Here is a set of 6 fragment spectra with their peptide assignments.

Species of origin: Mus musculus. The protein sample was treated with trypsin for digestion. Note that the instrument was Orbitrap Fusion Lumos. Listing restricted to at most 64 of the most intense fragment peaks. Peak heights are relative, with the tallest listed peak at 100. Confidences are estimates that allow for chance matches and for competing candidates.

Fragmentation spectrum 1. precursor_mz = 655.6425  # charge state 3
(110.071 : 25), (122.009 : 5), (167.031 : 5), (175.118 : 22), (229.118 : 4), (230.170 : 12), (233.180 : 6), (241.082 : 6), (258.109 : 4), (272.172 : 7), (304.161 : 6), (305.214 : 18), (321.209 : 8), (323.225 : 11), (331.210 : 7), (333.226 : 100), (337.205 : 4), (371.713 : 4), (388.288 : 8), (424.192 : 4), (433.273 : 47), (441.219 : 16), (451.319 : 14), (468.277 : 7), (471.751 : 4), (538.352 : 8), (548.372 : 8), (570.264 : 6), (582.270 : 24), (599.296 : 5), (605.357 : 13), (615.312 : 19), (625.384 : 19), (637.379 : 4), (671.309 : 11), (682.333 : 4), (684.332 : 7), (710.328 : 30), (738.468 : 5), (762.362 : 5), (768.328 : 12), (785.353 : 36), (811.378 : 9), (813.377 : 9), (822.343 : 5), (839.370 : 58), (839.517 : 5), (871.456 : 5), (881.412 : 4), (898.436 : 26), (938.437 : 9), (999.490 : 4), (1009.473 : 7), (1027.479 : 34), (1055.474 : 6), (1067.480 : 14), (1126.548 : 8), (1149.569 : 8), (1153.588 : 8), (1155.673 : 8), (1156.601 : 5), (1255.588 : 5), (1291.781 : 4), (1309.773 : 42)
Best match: [+304.2071]-QC[+45.9877]QEVEINTEHER (fairly high, 90%)
Matched peaks:
- 110.071: imm. H
- 175.118: y_1
- 229.118: int. EV
- 258.109: int. QE
- 304.161: y_2
- 305.214: intact tag
- 424.192: y_3-NH3
- 433.273: b_1
- 441.219: y_3
- 570.264: y_4
- 582.270: b_2
- 671.309: y_5
- 682.333: a_3
- 710.328: b_3
- 768.328: y_6-NH3
- 785.353: y_6
- 811.378: a_4
- 822.343: b_4-NH3
- 839.370: b_4
- 881.412: y_7-NH3
- 898.436: y_7
- 938.437: b_5
- 1009.473: y_8-H2O
- 1027.479: y_8
- 1067.480: b_6
- 1126.548: y_9
- 1255.588: y_10

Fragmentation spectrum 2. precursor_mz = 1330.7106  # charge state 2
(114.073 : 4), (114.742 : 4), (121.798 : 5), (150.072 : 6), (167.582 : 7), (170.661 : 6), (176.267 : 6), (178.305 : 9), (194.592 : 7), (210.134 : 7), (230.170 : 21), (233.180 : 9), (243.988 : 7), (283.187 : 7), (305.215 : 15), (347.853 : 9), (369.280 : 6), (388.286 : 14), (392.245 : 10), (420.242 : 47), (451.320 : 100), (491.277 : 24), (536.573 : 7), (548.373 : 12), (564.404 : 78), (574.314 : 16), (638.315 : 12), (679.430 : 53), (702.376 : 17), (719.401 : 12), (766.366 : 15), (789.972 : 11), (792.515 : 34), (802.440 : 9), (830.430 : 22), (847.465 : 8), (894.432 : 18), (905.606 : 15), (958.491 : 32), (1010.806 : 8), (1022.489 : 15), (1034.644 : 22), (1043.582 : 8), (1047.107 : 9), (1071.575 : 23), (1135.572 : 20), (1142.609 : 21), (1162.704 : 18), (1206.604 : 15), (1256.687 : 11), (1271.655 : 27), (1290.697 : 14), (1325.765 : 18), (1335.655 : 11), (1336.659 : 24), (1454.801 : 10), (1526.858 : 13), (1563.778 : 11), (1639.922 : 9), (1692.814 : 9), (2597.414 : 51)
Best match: [+304.2071]-DAM[+15.9949]QQQLAEYQELLDIK[+304.2071] (high, 99%)
Bonds covered: 16 of 16; Order not fixed by the main ion series: none
Matched peaks:
- 305.215: intact tag
- 392.245: a_1
- 420.242: b_1
- 451.320: y_1
- 491.277: b_2
- 564.404: y_2
- 574.314: b_3-CH4SO
- 638.315: b_3
- 679.430: y_3
- 702.376: b_4-CH4SO
- 719.401: y_9-NH3^2
- 766.366: b_4
- 792.515: y_4
- 830.430: b_5-CH4SO
- 894.432: b_5
- 905.606: y_5
- 958.491: b_6-CH4SO
- 1022.489: b_6
- 1034.644: y_6
- 1071.575: b_7-CH4SO
- 1135.572: b_7
- 1142.609: b_8-CH4SO
- 1162.704: y_7
- 1206.604: b_8
- 1271.655: b_9-CH4SO
- 1325.765: y_8
- 1335.655: b_9
- 1454.801: y_9

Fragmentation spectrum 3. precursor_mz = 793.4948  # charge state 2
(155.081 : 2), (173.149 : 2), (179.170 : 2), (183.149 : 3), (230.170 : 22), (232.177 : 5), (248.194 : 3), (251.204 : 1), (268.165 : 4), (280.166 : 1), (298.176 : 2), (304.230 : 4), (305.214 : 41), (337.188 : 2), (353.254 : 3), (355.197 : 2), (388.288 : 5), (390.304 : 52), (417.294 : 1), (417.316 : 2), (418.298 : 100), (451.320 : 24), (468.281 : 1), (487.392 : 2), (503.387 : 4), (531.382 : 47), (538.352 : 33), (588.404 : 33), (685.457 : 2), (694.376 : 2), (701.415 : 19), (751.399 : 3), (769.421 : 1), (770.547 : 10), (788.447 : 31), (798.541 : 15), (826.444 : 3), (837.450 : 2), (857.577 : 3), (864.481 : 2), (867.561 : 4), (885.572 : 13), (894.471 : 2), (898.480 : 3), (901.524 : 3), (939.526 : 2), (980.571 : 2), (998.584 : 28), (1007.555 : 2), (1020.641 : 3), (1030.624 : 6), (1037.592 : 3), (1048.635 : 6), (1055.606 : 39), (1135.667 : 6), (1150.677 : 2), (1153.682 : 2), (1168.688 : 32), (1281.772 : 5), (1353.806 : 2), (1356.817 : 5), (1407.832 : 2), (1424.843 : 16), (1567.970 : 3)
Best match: [+304.2071]-ILGPLSYSK[+304.2071] (high, 99%)
Bonds covered: 8 of 8; Order not fixed by the main ion series: none
Matched peaks:
- 155.081: int. GP
- 268.165: int. LGP
- 280.166: int. PLS-H2O
- 298.176: int. PLS
- 305.214: intact tag
- 355.197: int. GPLS
- 390.304: a_1
- 418.298: b_1
- 451.320: y_1
- 503.387: a_2
- 531.382: b_2
- 538.352: y_2
- 588.404: b_3
- 685.457: b_4
- 701.415: y_3
- 770.547: a_5
- 788.447: y_4
- 798.541: b_5
- 857.577: a_6
- 867.561: b_6-H2O
- 885.572: b_6
- 901.524: y_5
- 980.571: y_6-H2O
- 998.584: y_6
- 1020.641: a_7
- 1030.624: b_7-H2O
- 1037.592: y_7-H2O
- 1048.635: b_7
- 1055.606: y_7
- 1135.667: b_8
- 1150.677: y_8-H2O
- 1168.688: y_8

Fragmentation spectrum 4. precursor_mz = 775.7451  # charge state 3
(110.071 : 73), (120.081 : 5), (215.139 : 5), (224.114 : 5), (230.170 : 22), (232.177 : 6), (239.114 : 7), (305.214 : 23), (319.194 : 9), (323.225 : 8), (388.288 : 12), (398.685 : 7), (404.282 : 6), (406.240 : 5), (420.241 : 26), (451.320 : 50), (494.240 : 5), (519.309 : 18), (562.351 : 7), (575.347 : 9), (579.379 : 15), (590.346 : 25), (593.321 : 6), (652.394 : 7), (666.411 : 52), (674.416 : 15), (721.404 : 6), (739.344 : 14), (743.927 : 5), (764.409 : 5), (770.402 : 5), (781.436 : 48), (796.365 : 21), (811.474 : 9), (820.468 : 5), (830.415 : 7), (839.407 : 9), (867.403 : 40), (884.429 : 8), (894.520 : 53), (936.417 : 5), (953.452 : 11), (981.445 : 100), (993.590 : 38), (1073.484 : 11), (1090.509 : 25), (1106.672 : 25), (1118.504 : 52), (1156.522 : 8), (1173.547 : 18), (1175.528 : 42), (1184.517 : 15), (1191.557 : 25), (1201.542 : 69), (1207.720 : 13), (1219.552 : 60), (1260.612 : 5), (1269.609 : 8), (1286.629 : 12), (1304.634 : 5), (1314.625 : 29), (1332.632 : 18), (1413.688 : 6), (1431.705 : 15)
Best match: [+304.2071]-DVAC[+45.9877]GANHTLVLDSQK[+304.2071] (fairly high, 90%)
Matched peaks:
- 110.071: imm. H
- 215.139: int. TL
- 239.114: int. HT
- 305.214: intact tag
- 420.241: b_1
- 451.320: y_1
- 519.309: b_2
- 562.351: a_3
- 579.379: y_2
- 590.346: b_3
- 666.411: y_3
- 721.404: y_10-NH3^2
- 739.344: b_4
- 764.409: y_4-NH3
- 781.436: y_4
- 796.365: b_5
- 830.415: b_13^2
- 839.407: a_6
- 867.403: b_6
- 894.520: y_5
- 953.452: a_7
- 981.445: b_7
- 993.590: y_6
- 1090.509: a_8
- 1106.672: y_7
- 1118.504: b_8
- 1191.557: a_9
- 1201.542: b_9-H2O
- 1207.720: y_8
- 1219.552: b_9
- 1304.634: a_10
- 1314.625: b_10-H2O
- 1332.632: b_10
- 1413.688: b_11-H2O
- 1431.705: b_11

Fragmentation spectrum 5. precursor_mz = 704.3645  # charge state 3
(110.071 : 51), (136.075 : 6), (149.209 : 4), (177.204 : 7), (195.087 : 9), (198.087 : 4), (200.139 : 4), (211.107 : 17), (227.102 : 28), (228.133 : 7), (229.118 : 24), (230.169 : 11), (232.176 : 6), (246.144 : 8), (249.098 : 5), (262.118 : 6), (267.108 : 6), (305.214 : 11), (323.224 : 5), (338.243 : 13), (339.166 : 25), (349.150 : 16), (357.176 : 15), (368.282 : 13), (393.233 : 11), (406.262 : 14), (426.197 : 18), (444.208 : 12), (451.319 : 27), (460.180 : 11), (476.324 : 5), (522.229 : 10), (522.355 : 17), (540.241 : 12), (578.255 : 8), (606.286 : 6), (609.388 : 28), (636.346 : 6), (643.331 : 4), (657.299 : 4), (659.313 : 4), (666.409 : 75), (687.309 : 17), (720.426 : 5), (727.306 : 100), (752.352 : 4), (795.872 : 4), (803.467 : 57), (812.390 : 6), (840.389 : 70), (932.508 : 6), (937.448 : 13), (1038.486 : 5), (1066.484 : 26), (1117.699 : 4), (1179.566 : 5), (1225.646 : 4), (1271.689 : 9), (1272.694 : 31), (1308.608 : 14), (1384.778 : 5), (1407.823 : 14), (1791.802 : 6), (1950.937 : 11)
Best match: [+304.2071]-TC[+45.9877]GDIPELEHGSAK[+304.2071] (fairly high, 90%)
Matched peaks:
- 110.071: imm. H
- 195.087: int. HG
- 227.102: int. PE
- 229.118: int. DI
- 249.098: int. EH-H2O
- 267.108: int. EH
- 305.214: intact tag
- 393.233: y_5-H2O^2
- 406.262: b_1
- 451.319: y_1
- 522.355: y_2
- 606.286: int. PELEH
- 609.388: y_3
- 636.346: y_9^2
- 666.409: y_4
- 727.306: b_4
- 803.467: y_5
- 812.390: a_5
- 840.389: b_5
- 932.508: y_6
- 937.448: b_6
- 1038.486: a_7
- 1066.484: b_7
- 1179.566: b_8
- 1271.689: y_9
- 1308.608: b_9
- 1384.778: y_10

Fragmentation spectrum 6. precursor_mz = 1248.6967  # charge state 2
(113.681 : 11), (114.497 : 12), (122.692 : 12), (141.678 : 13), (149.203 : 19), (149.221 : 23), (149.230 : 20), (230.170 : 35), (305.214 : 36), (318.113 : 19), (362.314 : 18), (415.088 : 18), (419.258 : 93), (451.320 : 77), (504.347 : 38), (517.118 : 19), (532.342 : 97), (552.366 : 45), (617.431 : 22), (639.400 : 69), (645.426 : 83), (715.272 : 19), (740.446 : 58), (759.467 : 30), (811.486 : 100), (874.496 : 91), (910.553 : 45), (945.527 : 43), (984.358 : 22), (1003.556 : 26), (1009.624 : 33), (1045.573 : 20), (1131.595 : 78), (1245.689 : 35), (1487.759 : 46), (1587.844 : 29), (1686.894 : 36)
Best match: [+304.2071]-NLINDAGEIQDVVATSTK[+304.2071] (high, 99%)
Bonds covered: 14 of 17; Order not fixed by the main ion series: G7-E8, I9-D11
Matched peaks:
- 305.214: intact tag
- 419.258: b_1
- 451.320: y_1
- 504.347: a_2
- 532.342: b_2
- 552.366: y_2
- 617.431: a_3
- 639.400: y_3
- 645.426: b_3
- 740.446: y_4
- 759.467: b_4
- 811.486: y_5
- 874.496: b_5
- 910.553: y_6
- 945.527: b_6
- 1009.624: y_7
- 1131.595: b_8
- 1487.759: b_11